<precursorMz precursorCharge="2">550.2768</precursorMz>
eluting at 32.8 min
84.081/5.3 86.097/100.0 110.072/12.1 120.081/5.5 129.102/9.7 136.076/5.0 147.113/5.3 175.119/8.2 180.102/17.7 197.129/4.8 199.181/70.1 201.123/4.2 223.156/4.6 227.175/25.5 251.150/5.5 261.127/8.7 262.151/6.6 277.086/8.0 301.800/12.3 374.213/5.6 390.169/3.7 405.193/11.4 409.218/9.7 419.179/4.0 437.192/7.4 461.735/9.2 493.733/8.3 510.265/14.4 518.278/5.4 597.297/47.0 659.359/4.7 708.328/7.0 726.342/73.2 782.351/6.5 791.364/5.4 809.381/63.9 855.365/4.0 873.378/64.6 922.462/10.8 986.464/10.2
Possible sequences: {"ILM[+15.9949]ESTFSR": "99%"}
PTMs: oxidation on M3
Formula: C47H78N12O16S
Monoisotopic mass: 1098.5379 Da
Error: +1.0 ppm
Bond coverage: 8 of 8
Organism: Sordaria macrospora
Order taken from the database: none
Marked peaks:
84.081/5.3(n/a) 86.097/100.0(imm L/I) 110.072/12.1(n/a) 120.081/5.5(imm F) 129.102/9.7(n/a) 136.076/5.0(n/a) 147.113/5.3(n/a) 175.119/8.2(y1) 180.102/17.7(n/a) 197.129/4.8(n/a) 199.181/70.1(a2) 201.123/4.2(n/a) 223.156/4.6(n/a) 227.175/25.5(b2) 251.150/5.5(n/a) 261.127/8.7(int. LM[+15.9949]) 262.151/6.6(y2) 277.086/8.0(int. M[+15.9949]E) 301.800/12.3(n/a) 374.213/5.6(b3) 390.169/3.7(int. LM[+15.9949]E) 405.193/11.4(y7-64(2+)) 409.218/9.7(y3) 419.179/4.0(n/a) 437.192/7.4(y7(2+)) 461.735/9.2(y8-64(2+)) 493.733/8.3(y8(2+)) 510.265/14.4(y4) 518.278/5.4(precursor-64(2+)) 597.297/47.0(y5) 659.359/4.7(n/a) 708.328/7.0(y6-18) 726.342/73.2(y6) 782.351/6.5(n/a) 791.364/5.4(n/a) 809.381/63.9(y7-64) 855.365/4.0(y7-18) 873.378/64.6(y7) 922.462/10.8(y8-64) 986.464/10.2(y8)

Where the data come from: Material from Sordaria macrospora was analysed. Sample conditions: strain: R19027 (wild type); genotype: wild type; genome: PRJNA391581; material: mycelium; time: 7 days; medium: BMM liquid medium; method: trypsin digestion, pH 8. The proteins were cleaved with trypsin.